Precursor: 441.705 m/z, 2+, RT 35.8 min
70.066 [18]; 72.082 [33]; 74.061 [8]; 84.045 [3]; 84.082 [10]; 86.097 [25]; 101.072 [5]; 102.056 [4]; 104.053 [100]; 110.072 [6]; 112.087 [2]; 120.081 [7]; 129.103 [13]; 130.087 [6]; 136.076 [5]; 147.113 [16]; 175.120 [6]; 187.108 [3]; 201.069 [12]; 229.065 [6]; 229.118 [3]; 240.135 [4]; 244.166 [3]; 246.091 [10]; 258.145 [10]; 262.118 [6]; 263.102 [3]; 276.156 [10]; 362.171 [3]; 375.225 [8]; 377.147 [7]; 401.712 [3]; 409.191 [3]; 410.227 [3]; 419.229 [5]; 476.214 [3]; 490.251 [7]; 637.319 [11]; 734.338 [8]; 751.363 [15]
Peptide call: MNFDVEK
Reliability: secure
Mods: none; Molecular formula: C38H59N9O13S; Monoisotopic mass: 881.3953 Da; Neutral mass: 881.395 Da
Annotation: {"Imm-V": 72.082, "Imm-E-H2O": 84.045, "Imm-K-NH3": 84.082, "Imm-E": 102.056, "Imm-M": 104.053, "Imm-F": 120.081, "y1-H2O": 129.103, "y1-NH3": 130.087, "y1": 147.113, "b2-NH3": 229.065, "internal VE": 229.118, "b2": 246.091, "y2-H2O": 258.145, "internal NF": 262.118, "internal FD": 263.102, "y2": 276.156, "internal FDV": 362.171, "y3": 375.225, "internal NFD": 377.147, "internal NFDV": 476.214, "y4": 490.251, "y5": 637.319, "y6-NH3": 734.338, "y6": 751.363}

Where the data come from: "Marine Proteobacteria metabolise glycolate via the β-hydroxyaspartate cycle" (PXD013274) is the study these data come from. This one is from Paracoccus denitrificans PD1222. Enzyme used for proteolysis: trypsin. These spectra were measured on Q Exactive.